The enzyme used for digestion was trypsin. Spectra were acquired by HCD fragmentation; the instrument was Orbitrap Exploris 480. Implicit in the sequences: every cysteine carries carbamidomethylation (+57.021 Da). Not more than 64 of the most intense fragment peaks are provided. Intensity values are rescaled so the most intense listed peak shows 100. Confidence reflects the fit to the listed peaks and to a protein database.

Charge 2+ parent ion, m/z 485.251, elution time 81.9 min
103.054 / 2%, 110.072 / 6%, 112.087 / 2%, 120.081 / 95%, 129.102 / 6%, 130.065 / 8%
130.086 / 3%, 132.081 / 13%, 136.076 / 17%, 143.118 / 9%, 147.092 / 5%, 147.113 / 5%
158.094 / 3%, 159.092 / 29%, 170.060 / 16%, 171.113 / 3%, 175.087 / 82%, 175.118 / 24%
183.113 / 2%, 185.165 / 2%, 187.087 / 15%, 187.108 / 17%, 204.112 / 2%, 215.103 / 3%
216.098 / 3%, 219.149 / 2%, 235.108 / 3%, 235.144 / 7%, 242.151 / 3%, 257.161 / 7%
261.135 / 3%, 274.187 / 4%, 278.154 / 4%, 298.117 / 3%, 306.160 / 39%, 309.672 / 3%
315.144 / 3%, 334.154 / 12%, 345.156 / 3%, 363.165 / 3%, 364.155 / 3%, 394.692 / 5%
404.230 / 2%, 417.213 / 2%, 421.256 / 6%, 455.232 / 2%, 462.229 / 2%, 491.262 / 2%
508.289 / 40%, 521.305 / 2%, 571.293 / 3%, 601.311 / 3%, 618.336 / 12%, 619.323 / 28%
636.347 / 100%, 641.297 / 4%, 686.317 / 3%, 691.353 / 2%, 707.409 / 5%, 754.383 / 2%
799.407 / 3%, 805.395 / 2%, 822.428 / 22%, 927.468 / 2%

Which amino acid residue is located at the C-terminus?
Arginine (R).

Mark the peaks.
175.118  y1 +R
274.187  y2 +V
421.256  y3 +F
508.289  y4 +S
636.347  y5 +Q
822.428  y6 +W
334.154  b2 +FW
158.094  y1-NH3
257.161  y2-NH3
404.230  y3-NH3
491.262  y4-NH3
618.336  y5-H2O
619.323  y5-NH3
309.672  y5-H2O^2
805.395  y6-NH3
306.160  a2
216.098  int QS
235.108  int SF
315.144  int WQ
345.156  int QSF-H2O
363.165  int QSF
112.087  immonium R-NH3
120.081  immonium F
159.092  immonium W

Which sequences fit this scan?
1) FWQSFVR, probability 0.99

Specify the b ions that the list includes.
b2.

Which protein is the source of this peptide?
Myofilin variant A (778476, A0A8R2C704), residues 21 to 27.